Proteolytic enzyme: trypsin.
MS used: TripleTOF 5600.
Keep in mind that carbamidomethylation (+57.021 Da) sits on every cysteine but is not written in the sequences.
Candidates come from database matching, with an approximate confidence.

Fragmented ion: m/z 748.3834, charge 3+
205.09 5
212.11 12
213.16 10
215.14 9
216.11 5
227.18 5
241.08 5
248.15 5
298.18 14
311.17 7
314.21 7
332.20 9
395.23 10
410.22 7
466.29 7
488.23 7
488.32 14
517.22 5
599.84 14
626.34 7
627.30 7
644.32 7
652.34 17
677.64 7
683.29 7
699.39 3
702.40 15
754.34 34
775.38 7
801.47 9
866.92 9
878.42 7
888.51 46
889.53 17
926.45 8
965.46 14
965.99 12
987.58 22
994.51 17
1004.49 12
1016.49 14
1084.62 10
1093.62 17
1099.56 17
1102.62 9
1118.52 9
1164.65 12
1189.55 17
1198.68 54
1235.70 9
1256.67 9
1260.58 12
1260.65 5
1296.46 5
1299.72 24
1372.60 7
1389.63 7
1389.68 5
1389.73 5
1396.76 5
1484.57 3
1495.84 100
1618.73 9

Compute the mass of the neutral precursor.
The expression (m/z − 1.00728) × 3 evaluates to 2242.128 Da.

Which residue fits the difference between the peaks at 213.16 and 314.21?
Taking the difference yields 101.05, in agreement with threonine (T), residue mass 101.05.

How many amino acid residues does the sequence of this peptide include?
Length: 20 residues.

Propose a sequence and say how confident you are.
VLTPTLTQEAANHIAEEYSR
Match probability: 0.99
Next best: none found

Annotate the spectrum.
b2 213.16 | b3 314.21 | y5 683.29 | y6 754.34 | y17^2 965.46 | y8 1004.49 | y9 1118.52 | y10 1189.55 | y11 1260.58 | y12-NH3 1372.60 | y12 1389.63 | y14 1618.73